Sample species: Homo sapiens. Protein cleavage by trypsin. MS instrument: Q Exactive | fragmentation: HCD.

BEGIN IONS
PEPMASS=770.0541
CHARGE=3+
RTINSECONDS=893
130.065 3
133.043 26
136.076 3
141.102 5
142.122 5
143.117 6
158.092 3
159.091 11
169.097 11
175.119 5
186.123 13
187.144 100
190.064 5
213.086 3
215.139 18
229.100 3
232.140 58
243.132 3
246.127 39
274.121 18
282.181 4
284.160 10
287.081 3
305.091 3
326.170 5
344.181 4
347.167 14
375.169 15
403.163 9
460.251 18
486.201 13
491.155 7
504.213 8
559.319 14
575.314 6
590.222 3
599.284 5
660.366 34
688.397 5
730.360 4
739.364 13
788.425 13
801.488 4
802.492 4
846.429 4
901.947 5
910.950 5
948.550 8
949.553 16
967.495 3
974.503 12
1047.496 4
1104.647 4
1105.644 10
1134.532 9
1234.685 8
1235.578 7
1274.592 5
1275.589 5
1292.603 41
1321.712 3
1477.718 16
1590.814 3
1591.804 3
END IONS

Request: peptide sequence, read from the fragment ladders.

The uncharged mass of the precursor at m/z 770.0541 (3+) is 2307.140 Da.

With water plus a proton (19.018) as the starting point, the y ladder from the C-terminus reads:
y1 175.119: +156.101 = R
y2 232.140: +57.021 = G
y3 347.167: +115.027 = D
y4 460.251: +113.084 = L/I
y5 559.319: +99.068 = V
y6 660.366: +101.047 = T
y7 788.425: +128.059 = Q
y8 974.503: +186.078 = W
y9 1134.532: +160.029 = C(+57.02)
y10 1235.578: +101.046 = T
y11 1292.603: +57.025 = G
y12 1477.718: +185.115 = K(+57.02)
y13 1590.814: +113.096 = L/I
Last y ion to MH+: 717.33 = a gap of unknown composition

b series, reading in from the N-terminus, initial value a proton (1.007):
b2 215.139: +214.132 = a gap that may be L/I + T (this step gives no order)
b3 375.169: +160.030 = C(+57.02)

The complement of y 1590.814 lies 343.17 from b 375.169: a gap of unknown composition

Reading, N- to C-terminus: (214.132 Da)C[Carbamidomethyl](343.17 Da)LK[Carbamidomethyl]GTC[Carbamidomethyl]WQTVLDGR (unresolved stretches are given as masses). L stands for leucine or isoleucine, which have the same mass.

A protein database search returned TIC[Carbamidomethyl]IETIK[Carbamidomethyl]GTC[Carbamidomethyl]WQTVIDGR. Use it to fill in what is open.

- TI: calculated 214.132, observed 214.132
- IET: calculated 343.174, observed 343.17
Calculated mass 2307.135 Da; observed 2307.140 Da.

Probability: 90%
Fragment ions:
imm C(cam): 133.043
y1-NH3: 158.092
imm W: 159.091
y1: 175.119
a2: 187.144
b2: 215.139
y2: 232.140
int(IE): 243.132
int(IC[Carbamidomethyl]-CO): 246.127
int(IC[Carbamidomethyl]): 274.121
int(IET-H2O): 326.170
int(IET): 344.181
y3: 347.167
b3: 375.169
int(C[Carbamidomethyl]IE): 403.163
y4: 460.251
int(C[Carbamidomethyl]IET): 504.213
y5: 559.319
b5-H2O: 599.284
y6: 660.366
y12-H2O++: 730.360
y12++: 739.364
y7: 788.425
y14++: 846.429
y15-H2O++: 901.947
y15++: 910.950
y16++: 967.495
y8: 974.503
y9: 1134.532
y10: 1235.578
y11-H2O: 1274.592
y11-H2O isotope: 1275.589
y11: 1292.603
y12: 1477.718
y13: 1590.814
y13 isotope: 1591.804